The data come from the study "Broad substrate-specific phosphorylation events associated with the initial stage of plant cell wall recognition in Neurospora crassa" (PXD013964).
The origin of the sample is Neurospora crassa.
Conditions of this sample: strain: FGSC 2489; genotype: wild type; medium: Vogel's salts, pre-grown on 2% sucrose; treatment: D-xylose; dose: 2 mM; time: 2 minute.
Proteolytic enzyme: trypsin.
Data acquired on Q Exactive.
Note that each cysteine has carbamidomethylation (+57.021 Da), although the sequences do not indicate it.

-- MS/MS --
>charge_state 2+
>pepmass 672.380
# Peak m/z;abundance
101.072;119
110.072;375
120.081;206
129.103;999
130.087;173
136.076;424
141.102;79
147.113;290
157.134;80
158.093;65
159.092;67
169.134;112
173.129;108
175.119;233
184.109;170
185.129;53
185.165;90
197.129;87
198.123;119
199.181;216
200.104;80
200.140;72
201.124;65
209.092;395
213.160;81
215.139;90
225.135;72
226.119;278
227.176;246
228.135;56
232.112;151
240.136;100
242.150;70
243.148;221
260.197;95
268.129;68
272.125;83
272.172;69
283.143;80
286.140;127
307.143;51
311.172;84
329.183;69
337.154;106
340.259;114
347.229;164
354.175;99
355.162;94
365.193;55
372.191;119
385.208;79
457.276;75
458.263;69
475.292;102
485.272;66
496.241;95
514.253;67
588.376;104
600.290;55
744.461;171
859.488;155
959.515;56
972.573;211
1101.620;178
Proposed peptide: NKELDGVIQSIK, 99%
PTMs: none | Monoisotopic mass: 1342.7456 Da | Matched intensity: 48% | Bonds covered: 9 of 11 | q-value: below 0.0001 | Protein: Alpha-1,2-mannosyltransferase Kre5 (NCU05680, Q7SAY4) | Species: Neurospora crassa | Precursor neutral mass: 1342.745 Da
Peak annotations:
101.072,imm(Q)
129.103,y1-H2O
130.087,y1-NH3
147.113,y1
225.135,b2-H2O
226.119,b2-NH3
243.148,b2
260.197,y2
272.125,int DGV
286.140,int LDG
311.172,int IQS-H2O
329.183,int IQS
347.229,y3
354.175,b3-H2O
355.162,b3-NH3
372.191,b3
385.208,int LDGV
457.276,y4-H2O
458.263,y4-NH3
475.292,y4
485.272,b4
588.376,y5
744.461,y7
859.488,y8
972.573,y9
1101.620,y10